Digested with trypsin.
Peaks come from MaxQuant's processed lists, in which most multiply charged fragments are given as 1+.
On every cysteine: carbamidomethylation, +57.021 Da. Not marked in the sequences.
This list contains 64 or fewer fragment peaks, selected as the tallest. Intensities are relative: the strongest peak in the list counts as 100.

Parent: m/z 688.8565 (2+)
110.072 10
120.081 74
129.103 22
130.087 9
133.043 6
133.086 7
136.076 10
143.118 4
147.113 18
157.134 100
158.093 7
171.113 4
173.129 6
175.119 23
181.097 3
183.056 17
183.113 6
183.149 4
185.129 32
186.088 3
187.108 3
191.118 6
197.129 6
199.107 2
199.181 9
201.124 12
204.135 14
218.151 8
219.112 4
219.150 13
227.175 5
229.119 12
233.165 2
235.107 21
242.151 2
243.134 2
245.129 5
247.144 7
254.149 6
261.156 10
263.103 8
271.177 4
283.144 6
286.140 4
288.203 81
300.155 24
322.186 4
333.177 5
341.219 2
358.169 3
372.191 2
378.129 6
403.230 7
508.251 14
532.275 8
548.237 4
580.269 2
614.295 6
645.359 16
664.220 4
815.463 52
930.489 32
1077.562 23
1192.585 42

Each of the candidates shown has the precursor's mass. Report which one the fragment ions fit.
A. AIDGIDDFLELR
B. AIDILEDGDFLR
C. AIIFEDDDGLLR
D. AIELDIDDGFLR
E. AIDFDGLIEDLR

Option E. b and y ion matches: 6 for A, 6 for B, 4 for C, 5 for D and 11 for E.

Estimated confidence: 99%
Annotated peaks:
- immonium F, 120.081
- internal-GL-CO, 143.118
- a2, 157.134
- y1-NH3, 158.093
- internal-GL, 171.113
- y1, 175.119
- b2, 185.129
- internal-LI-CO, 199.181
- internal-ID-CO, 201.124
- internal-LI, 227.175
- internal-ID, 229.119
- internal-DF-CO, 235.107
- internal-IE, 243.134
- internal-DF, 263.103
- y2-NH3, 271.177
- internal-DGL, 286.140
- y2, 288.203
- b3, 300.155
- internal-DFD, 378.129
- y3, 403.230
- y4, 532.275
- y5, 645.359
- y7, 815.463
- y8, 930.489
- y9, 1077.562
- y10, 1192.585